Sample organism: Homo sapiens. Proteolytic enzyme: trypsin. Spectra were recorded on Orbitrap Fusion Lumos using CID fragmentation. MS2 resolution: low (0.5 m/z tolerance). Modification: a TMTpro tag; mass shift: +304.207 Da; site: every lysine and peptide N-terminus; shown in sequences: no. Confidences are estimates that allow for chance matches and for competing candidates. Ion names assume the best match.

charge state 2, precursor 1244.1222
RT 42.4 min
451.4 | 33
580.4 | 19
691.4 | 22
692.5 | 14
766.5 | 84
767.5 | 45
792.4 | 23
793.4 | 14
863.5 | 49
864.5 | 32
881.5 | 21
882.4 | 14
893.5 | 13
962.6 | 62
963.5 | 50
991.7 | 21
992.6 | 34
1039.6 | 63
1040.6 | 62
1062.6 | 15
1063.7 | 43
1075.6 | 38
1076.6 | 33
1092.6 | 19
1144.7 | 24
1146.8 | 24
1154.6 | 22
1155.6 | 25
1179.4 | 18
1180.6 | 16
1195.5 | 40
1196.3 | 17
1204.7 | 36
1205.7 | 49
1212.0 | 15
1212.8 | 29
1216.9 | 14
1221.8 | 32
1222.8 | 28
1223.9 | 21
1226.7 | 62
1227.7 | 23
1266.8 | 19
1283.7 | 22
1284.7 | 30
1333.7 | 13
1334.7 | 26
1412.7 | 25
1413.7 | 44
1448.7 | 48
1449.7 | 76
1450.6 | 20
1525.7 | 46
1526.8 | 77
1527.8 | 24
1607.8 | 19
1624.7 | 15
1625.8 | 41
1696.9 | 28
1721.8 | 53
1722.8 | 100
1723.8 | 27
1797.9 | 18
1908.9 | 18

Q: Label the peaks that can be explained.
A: [(451.4, "y1 +K"), (580.4, "y2 +E"), (766.5, "y3 +W"), (881.5, "y4 +D"), (1039.6, "y6 +SA"), (1154.6, "y7 +D"), (1283.7, "y8 +E"), (1412.7, "y9 +E"), (1525.7, "y10 +L"), (1624.7, "y11 +V"), (691.4, "b3 +QEE"), (792.4, "b4 +T"), (863.5, "b5 +A"), (962.6, "b6 +V"), (1075.6, "b7 +L"), (1204.7, "b8 +E"), (1333.7, "b9 +E"), (1448.7, "b10 +D"), (1721.8, "b13 +SAD"), (1607.8, "y11-NH3"), (1908.9, "y14-NH3"), (767.5, "y3 13C"), (793.4, "b4 13C"), (864.5, "b5 13C"), (882.4, "y4 13C"), (1076.6, "b7 13C")]

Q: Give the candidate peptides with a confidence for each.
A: QEETAVLEEDSADWEK (confidence 99%)